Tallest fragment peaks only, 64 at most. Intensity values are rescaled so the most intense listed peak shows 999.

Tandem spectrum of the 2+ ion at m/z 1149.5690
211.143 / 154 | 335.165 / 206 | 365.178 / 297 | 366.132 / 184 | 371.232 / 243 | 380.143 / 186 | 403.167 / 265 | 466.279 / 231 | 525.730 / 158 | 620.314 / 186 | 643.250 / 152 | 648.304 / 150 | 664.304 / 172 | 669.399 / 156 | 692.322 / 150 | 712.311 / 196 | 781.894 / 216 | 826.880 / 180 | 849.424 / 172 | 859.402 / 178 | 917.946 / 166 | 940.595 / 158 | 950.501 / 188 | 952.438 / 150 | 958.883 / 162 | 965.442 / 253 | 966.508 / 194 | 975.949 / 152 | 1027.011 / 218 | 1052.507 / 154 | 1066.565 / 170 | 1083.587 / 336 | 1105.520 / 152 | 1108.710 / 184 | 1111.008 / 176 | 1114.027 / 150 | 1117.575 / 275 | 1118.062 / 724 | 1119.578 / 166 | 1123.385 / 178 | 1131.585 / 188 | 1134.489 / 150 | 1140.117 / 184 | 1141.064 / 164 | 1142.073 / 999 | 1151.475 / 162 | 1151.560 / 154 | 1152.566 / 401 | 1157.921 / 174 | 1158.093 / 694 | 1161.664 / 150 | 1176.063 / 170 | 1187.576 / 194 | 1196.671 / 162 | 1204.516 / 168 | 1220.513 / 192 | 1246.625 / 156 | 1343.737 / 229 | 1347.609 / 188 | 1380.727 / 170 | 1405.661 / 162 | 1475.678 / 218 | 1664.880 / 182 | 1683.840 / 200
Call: DM(ox)HQALQDFLSAQQVQAPVR, probability 90%
Monoisotopic mass: 2297.1223 Da
Error: +0.5 ppm
Matched intensity: 10%
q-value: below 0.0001
Order not shown by the fragments: D1-L6, Q7-D8, S11-Q14, V15-R20
Peak assignments: 648.304 (b6-CH4SO); 669.399 (y6); 712.311 (b6); 1066.565 (y10-NH3); 1083.587 (y10); 1196.671 (y11); 1343.737 (y12)

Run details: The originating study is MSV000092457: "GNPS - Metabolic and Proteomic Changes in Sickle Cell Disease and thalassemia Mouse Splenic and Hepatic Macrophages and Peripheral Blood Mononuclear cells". The sample was taken from Mus musculus. Recorded for this sample: material: spleen macrophages; health: beta-thalassemia; genotype: Hbbth3/+ (heterozygous beta1/beta2 globin deletion). The protease here was trypsin. Spectrometer: timsTOF Pro 2.